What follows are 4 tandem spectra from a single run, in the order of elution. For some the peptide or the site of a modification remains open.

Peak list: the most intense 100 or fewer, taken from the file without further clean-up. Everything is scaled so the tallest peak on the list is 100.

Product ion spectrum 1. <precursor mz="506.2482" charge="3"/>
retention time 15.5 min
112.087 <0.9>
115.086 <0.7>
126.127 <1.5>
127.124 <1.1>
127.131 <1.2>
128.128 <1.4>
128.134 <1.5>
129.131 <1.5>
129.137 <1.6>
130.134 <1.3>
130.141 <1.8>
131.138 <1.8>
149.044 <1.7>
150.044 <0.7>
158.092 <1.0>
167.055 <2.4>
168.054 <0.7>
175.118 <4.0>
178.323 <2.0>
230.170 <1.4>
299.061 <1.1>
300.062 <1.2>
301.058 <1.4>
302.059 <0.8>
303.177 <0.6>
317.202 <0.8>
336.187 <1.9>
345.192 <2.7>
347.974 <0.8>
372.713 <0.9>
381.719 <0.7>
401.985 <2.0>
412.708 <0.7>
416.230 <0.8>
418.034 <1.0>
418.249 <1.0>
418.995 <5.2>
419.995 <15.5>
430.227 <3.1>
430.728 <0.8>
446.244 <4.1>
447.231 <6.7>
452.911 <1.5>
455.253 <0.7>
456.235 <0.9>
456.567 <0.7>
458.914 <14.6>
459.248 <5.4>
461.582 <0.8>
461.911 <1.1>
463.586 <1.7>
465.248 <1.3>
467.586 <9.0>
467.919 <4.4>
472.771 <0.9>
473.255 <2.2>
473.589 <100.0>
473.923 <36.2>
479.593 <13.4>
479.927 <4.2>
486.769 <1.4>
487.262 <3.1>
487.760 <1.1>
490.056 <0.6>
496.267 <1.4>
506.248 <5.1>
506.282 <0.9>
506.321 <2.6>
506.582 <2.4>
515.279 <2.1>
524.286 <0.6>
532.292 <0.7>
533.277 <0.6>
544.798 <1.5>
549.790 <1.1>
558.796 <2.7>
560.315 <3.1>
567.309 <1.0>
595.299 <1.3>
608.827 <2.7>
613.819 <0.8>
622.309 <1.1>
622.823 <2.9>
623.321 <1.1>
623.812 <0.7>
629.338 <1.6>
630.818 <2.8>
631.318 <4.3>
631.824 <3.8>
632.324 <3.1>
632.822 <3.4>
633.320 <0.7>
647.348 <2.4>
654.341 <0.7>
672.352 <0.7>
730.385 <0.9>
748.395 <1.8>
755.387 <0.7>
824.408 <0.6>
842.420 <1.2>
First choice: (tmt)-SES(ph)RTSLGSQR, 85% or (tmt)-S(ph)ESRTSLGSQR, 5%
Peak assignments, taking the likeliest candidate: 112.087 is imm(R-NH3), 126.127 is tag reporter, 127.124 is tag reporter, 127.131 is tag reporter, 128.128 is tag reporter, 128.134 is tag reporter, 129.131 is tag reporter, 129.137 is tag reporter, 130.134 is tag reporter, 130.141 is tag reporter, 131.138 is tag reporter, 158.092 is y1-NH3, 175.118 is y1, 230.170 is cleaved tag, 303.177 is y2, 317.202 is b1, 336.187 is b4-H3PO4²⁺, 418.249 is a2, 430.227 is b6-H3PO4²⁺, 430.728 is b6-H3PO4²⁺ isotope, 446.244 is b2, 447.231 is y4, 473.589 is parent-H3PO4³⁺, 473.923 is parent-H3PO4³⁺ isotope, 486.769 is b7-H3PO4²⁺, 487.262 is y9-H3PO4²⁺, 487.760 is y9-H3PO4²⁺ isotope, 506.248 is parent³⁺, 506.582 is parent³⁺ isotope, 515.279 is b8-H3PO4²⁺, 558.796 is b9-H3PO4²⁺, 560.315 is y5, 622.823 is b10-H3PO4²⁺, 623.321 is b10-H3PO4²⁺ isotope, 629.338 is y6-H2O, 647.348 is y6, 730.385 is y7-H2O, 748.395 is y7

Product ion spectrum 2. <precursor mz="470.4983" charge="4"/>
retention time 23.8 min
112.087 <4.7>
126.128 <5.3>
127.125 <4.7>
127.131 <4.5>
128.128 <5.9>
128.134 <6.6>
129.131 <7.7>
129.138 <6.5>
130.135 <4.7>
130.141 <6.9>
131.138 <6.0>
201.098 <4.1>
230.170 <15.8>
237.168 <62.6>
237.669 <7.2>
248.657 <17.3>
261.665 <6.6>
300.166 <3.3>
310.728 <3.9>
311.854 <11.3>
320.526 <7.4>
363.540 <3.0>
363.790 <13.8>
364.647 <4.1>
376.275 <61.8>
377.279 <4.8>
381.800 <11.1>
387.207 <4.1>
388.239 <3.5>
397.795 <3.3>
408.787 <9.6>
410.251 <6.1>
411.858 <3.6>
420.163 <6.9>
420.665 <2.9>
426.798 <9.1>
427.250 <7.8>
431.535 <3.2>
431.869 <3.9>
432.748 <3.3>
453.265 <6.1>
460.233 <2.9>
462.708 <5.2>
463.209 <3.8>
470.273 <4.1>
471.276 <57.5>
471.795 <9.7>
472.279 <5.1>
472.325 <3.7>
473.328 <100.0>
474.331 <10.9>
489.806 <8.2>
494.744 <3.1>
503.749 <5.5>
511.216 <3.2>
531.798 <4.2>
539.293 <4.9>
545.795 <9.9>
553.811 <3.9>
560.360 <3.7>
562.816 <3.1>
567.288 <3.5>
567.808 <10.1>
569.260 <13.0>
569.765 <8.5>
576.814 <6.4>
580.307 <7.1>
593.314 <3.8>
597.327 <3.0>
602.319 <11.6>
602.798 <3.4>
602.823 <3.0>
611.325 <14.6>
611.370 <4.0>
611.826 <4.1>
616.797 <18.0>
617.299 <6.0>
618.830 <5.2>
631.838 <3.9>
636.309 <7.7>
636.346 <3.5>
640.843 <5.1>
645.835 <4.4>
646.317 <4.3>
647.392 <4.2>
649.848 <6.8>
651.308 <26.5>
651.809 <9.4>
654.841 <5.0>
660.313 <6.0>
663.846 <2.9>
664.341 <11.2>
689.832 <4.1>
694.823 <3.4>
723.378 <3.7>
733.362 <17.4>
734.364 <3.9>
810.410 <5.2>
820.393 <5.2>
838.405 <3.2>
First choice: (tmt)-GTT(ph)PPRSPESSPK(tmt), 55% or (tmt)-GTTPPRS(ph)PESSPK(tmt), 45%
Peak assignments, taking the likeliest candidate: 112.087 is imm(R-NH3), 126.128 is tag reporter, 127.125 is tag reporter, 127.131 is tag reporter, 128.128 is tag reporter, 128.134 is tag reporter, 129.131 is tag reporter, 129.138 is tag reporter, 130.135 is tag reporter, 130.141 is tag reporter, 131.138 is tag reporter, 230.170 is cleaved tag, 237.168 is y2²⁺, 237.669 is y2²⁺ isotope, 376.275 is y1, 377.279 is y1 isotope, 388.239 is b2, 460.233 is b6²⁺, 473.328 is y2, 474.331 is y2 isotope, 494.744 is b7-H2O²⁺, 503.749 is b7²⁺, 560.360 is y3, 567.288 is PRSPE internal, 567.808 is b9-H3PO4²⁺, 611.325 is b10-H3PO4²⁺, 611.826 is b10-H3PO4²⁺ isotope, 616.797 is b9²⁺, 617.299 is b9²⁺ isotope, 647.392 is y4, 651.308 is b10-H2O²⁺, 651.809 is b10-H2O²⁺ isotope, 654.841 is b11-H3PO4²⁺, 660.313 is b10²⁺, 664.341 is PPRSPE internal, 694.823 is b11-H2O²⁺

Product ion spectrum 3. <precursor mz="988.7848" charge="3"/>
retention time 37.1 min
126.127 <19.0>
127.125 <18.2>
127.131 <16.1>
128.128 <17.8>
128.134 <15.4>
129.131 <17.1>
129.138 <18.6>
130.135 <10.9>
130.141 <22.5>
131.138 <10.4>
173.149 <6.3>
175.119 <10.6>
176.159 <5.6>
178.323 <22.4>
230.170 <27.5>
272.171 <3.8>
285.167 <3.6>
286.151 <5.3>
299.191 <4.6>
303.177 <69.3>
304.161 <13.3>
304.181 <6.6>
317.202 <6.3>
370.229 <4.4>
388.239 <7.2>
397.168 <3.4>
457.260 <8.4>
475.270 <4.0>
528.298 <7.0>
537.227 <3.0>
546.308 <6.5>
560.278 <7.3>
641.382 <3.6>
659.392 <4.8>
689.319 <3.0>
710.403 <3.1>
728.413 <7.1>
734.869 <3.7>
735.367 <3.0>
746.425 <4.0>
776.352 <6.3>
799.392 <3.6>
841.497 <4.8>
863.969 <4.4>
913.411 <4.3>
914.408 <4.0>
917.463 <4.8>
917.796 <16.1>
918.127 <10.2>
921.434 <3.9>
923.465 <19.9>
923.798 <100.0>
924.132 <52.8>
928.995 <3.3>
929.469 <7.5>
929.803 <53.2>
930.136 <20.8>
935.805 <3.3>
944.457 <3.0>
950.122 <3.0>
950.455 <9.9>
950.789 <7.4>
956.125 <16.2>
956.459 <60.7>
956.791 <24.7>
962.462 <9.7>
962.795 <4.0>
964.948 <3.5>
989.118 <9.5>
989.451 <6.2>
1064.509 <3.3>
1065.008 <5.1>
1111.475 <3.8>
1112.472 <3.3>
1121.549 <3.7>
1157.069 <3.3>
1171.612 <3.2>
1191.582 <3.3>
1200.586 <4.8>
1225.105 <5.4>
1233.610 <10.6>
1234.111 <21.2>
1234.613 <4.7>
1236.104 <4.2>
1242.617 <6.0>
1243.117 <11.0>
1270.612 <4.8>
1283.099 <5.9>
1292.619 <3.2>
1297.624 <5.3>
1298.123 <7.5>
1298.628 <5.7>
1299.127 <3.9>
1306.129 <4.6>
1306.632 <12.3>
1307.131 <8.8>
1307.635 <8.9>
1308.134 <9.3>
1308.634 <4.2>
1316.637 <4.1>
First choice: (tmt)-SAS(ph)ALSISGGEEK(tmt)S(ph)EHSEAADQR, 35% or (tmt)-SASALS(ph)ISGGEEK(tmt)S(ph)EHSEAADQR, 30% or (tmt)-SASALSIS(ph)GGEEK(tmt)S(ph)EHSEAADQR, 25% or (tmt)-S(ph)ASALSISGGEEK(tmt)S(ph)EHSEAADQR, 10%
Peak assignments, taking the likeliest candidate: 126.127 is tag reporter, 127.125 is tag reporter, 127.131 is tag reporter, 128.128 is tag reporter, 128.134 is tag reporter, 129.131 is tag reporter, 129.138 is tag reporter, 130.135 is tag reporter, 130.141 is tag reporter, 131.138 is tag reporter, 175.119 is y1, 230.170 is cleaved tag, 285.167 is y2-H2O, 286.151 is y2-NH3, 303.177 is y2, 304.181 is y2 isotope, 317.202 is b1, 370.229 is b2-H2O, 388.239 is b2, 457.260 is b3-H3PO4, 528.298 is b4-H3PO4, 537.227 is b3-H2O, 560.278 is y5, 641.382 is b5-H3PO4, 689.319 is y6, 728.413 is b6-H3PO4, 734.869 is y11-H3PO4²⁺, 735.367 is y11-H3PO4²⁺ isotope, 776.352 is y7, 799.392 is y12-H3PO4²⁺, 841.497 is b7-H3PO4, 913.411 is y8, 914.408 is y8 isotope, 956.125 is parent-H3PO4³⁺, 1064.509 is y18-H3PO4²⁺, 1065.008 is y18-H3PO4²⁺ isotope, 1111.475 is y10-H3PO4, 1112.472 is y10-H3PO4 isotope, 1171.612 is b11-H3PO4

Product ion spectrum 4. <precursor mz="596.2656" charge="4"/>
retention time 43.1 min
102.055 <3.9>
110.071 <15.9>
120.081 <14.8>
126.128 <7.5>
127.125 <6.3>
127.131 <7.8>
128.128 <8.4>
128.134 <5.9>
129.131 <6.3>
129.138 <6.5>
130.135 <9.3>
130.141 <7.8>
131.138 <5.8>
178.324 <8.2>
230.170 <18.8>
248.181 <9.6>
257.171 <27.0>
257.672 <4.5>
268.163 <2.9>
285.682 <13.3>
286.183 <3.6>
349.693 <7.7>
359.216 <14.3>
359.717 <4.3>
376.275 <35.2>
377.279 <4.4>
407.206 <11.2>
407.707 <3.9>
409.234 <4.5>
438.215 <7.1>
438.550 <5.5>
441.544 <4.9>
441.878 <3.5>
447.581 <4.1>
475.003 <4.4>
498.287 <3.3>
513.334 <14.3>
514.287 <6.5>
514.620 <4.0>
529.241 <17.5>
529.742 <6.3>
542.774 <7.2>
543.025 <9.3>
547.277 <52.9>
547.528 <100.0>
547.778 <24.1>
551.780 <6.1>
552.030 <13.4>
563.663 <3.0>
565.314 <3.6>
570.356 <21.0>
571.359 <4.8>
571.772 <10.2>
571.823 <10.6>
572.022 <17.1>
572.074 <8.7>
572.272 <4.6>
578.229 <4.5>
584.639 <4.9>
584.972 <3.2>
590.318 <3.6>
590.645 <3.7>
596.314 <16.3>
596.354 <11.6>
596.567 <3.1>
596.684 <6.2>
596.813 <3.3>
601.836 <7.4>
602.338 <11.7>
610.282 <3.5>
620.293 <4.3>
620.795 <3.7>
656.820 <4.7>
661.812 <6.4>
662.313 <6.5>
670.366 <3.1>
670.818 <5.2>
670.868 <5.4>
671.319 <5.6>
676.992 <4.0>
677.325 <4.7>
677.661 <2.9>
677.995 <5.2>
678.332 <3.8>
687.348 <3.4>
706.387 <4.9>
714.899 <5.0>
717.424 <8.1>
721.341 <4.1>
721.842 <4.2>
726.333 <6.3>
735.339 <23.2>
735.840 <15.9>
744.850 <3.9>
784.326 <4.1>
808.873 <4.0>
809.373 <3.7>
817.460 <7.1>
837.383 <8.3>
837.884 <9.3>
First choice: (tmt)-AS(ph)RGDDEDIS(ph)TEFGHK(tmt), 70% or (tmt)-AS(ph)RGDDEDIST(ph)EFGHK(tmt), 25%
Peak assignments, taking the likeliest candidate: 102.055 is imm(E), 110.071 is imm(H), 120.081 is imm(F), 126.128 is tag reporter, 127.125 is tag reporter, 127.131 is tag reporter, 128.128 is tag reporter, 128.134 is tag reporter, 129.131 is tag reporter, 129.138 is tag reporter, 130.135 is tag reporter, 130.141 is tag reporter, 131.138 is tag reporter, 230.170 is cleaved tag, 257.171 is y2²⁺, 257.672 is y2²⁺ isotope, 285.682 is y3²⁺, 286.183 is y3²⁺ isotope, 349.693 is b5-H3PO4²⁺, 359.216 is y4²⁺, 359.717 is y4²⁺ isotope, 376.275 is y1, 377.279 is y1 isotope, 407.206 is b6-H3PO4²⁺, 407.707 is b6-H3PO4²⁺ isotope, 513.334 is y2, 529.241 is b8-H3PO4²⁺, 529.742 is b8-H3PO4²⁺ isotope, 565.314 is y8-H3PO4²⁺, 570.356 is y3, 571.359 is y3 isotope, 571.772 is parent-H3PO4⁴⁺, 572.022 is parent-H3PO4⁴⁺ isotope, 572.272 is parent-H3PO4⁴⁺ 2nd isotope, 578.229 is b8²⁺, 687.348 is y10-H3PO4²⁺, 717.424 is y4, 784.326 is b12-H3PO4²⁺

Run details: In terms of species, the sample is from Mus musculus. Recorded for this sample: strain: C57BL/6J; material: quadriceps muscle; extract: TiO2 phosphopeptide enrichment (acetyl-lysine flow-through); sex: female; mixed groups: young, aged, aged + Corylin, pooled reference. Protease: trypsin. Spectra were acquired on Orbitrap Fusion Lumos.